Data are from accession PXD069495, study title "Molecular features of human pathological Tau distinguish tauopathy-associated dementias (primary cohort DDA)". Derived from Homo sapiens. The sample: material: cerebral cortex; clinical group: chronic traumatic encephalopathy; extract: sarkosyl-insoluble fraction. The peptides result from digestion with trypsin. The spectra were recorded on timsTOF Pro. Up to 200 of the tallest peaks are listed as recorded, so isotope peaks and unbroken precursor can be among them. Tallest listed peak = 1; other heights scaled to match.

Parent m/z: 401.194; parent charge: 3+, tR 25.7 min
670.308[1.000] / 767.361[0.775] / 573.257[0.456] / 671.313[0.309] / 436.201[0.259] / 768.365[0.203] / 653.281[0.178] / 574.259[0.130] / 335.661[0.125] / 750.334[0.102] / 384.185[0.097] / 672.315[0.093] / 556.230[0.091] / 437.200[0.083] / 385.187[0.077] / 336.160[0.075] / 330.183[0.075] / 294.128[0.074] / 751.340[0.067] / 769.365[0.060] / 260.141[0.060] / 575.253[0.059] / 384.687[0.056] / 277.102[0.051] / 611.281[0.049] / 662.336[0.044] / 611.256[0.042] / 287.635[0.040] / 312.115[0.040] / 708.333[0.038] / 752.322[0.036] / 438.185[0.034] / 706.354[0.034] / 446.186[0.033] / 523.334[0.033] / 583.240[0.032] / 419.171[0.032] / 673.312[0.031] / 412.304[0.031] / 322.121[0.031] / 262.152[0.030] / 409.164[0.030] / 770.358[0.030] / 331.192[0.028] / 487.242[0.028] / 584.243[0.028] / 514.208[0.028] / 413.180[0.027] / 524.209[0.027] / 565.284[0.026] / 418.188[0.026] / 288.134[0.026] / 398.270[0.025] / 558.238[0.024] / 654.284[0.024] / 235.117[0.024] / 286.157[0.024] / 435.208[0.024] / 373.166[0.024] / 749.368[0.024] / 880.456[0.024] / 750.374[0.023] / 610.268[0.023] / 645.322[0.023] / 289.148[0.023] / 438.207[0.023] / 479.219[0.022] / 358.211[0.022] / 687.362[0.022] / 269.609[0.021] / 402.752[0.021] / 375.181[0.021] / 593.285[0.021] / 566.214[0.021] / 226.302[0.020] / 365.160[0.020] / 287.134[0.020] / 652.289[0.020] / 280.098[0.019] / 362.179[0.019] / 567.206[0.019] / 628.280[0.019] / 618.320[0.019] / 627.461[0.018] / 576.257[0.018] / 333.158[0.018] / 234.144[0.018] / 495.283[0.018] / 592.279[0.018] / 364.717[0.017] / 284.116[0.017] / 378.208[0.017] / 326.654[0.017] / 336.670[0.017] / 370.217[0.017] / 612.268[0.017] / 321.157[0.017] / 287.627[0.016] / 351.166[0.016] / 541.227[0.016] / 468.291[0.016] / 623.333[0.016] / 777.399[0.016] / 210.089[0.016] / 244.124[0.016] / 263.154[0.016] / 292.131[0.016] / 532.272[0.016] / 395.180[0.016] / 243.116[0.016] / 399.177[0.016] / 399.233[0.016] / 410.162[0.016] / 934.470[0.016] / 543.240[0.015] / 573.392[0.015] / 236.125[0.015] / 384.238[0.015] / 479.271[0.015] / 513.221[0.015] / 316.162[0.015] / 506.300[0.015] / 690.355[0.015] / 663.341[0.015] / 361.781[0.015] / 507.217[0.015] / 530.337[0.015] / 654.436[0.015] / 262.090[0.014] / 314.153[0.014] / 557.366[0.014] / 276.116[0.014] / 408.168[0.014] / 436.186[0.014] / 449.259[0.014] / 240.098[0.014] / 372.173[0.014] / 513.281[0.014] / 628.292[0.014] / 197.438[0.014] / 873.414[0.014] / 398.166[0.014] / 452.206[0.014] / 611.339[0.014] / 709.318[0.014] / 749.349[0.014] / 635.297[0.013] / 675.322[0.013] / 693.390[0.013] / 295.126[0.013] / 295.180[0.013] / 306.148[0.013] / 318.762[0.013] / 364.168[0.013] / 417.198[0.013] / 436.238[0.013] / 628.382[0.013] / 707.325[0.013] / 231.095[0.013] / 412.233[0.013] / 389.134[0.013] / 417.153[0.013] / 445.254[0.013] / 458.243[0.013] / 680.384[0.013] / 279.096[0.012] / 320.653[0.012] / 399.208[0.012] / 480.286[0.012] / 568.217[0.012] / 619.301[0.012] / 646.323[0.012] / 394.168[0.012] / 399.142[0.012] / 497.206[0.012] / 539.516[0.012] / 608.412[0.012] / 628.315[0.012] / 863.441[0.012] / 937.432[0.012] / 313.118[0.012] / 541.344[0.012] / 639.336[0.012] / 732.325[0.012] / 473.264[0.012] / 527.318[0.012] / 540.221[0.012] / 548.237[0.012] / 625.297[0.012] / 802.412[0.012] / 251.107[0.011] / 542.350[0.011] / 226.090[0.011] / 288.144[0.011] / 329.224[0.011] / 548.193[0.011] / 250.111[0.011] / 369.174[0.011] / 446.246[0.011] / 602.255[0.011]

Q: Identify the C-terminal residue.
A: Arginine, R.

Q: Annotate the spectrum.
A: {"262.152": "y2 +SR", "436.201": "y3 +C(pam)", "573.257": "y4 +H", "287.134": "y4++", "670.308": "y5 +P", "335.661": "y5++", "767.361": "y6 +P", "384.185": "y6++", "880.456": "y7 +L", "532.272": "b5", "418.188": "y3-H2O", "419.171": "y3-NH3", "210.089": "y3-NH3++", "556.230": "y4-NH3", "652.289": "y5-H2O", "653.281": "y5-NH3", "326.654": "y5-H2O++", "749.349": "y6-H2O", "750.334": "y6-NH3", "375.181": "y6-H2O++", "284.116": "internal HC(pam)-CO", "312.115": "internal HC(pam)", "409.164": "internal PHC(pam)", "445.254": "internal LPPH", "313.118": "internal HC(pam) isotope", "336.160": "y5++ isotope", "384.687": "y6++ isotope", "437.200": "y3 isotope", "438.207": "y3 2nd isotope", "574.259": "y4 isotope", "654.284": "y5-NH3 isotope", "671.313": "y5 isotope", "672.315": "y5 2nd isotope", "673.312": "y5 3rd isotope", "751.340": "y6-NH3 isotope", "768.365": "y6 isotope", "769.365": "y6 2nd isotope"}

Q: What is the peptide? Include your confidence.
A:
* GYTLPPHC(pam)SR	90%